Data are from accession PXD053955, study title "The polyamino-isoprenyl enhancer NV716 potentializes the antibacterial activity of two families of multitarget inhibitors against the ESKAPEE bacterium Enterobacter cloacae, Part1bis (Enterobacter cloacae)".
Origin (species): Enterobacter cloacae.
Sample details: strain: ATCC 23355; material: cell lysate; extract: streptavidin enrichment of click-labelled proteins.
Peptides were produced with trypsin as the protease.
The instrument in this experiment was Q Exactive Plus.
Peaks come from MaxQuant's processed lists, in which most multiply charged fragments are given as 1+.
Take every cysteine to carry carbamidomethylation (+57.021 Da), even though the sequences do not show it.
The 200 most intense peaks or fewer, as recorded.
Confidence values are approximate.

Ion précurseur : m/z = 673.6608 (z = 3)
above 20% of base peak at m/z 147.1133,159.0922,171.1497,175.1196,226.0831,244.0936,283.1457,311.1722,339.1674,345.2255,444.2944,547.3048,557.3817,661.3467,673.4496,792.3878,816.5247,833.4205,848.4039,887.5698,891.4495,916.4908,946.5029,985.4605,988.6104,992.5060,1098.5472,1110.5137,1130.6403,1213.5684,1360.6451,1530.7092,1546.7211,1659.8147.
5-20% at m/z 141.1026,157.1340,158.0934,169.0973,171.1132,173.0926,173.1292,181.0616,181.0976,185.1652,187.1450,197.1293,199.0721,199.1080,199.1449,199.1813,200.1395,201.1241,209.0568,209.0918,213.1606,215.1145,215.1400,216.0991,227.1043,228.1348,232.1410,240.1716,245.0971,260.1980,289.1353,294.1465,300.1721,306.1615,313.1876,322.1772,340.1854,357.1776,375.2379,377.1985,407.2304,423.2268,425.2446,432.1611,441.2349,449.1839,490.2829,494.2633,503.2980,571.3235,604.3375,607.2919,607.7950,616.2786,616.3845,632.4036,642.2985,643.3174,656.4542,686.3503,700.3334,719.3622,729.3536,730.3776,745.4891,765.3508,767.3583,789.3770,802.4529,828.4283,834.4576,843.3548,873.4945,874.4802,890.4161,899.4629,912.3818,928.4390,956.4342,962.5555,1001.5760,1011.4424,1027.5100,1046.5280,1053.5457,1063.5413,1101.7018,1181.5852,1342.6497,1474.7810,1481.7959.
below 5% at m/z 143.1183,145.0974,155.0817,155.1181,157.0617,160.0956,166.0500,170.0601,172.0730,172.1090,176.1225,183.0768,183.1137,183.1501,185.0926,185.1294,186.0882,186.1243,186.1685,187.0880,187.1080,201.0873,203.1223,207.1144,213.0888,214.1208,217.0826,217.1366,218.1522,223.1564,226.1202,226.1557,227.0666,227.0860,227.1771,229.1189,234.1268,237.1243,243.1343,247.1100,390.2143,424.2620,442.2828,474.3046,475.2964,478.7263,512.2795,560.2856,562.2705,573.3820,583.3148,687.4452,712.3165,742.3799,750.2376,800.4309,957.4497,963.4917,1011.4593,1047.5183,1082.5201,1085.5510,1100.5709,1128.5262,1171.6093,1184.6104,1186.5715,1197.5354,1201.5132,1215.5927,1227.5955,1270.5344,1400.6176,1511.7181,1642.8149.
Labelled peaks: 158.0934 -> y1-NH3, 171.1497 -> a2, 175.1196 -> y1, 176.1225 -> y1 M+1, 199.1449 -> b2, 289.1353 -> y2-NH3, 306.1615 -> y2, 377.1985 -> y3, 478.7263 -> b9^2+, 490.2829 -> y4, 547.3048 -> y5, 661.3467 -> y6, 765.3508 -> b15^2+, 792.3878 -> y7, 843.3548 -> b8, 848.4039 -> b17-H2O^2+, 891.4495 -> y8, 928.4390 -> a9, 956.4342 -> b9, 992.5060 -> y9, 1063.5413 -> y10, 1110.5137 -> b11-H2O, 1128.5262 -> b11, 1227.5955 -> b12, 1511.7181 -> y14
Proposed sequence: VVGDHMGM[+15.9949]LATVMNGLAMR
Confidence in the match: tentative
Not ruled out: VVGDHM[+15.9949]GMLATVMNGLAMR, tentative
Protein match: Uridylate kinase (pyrH, A0ABD0BVX8)
Organism: Enterobacter cloacae
Neutral mass: 2017.961 Da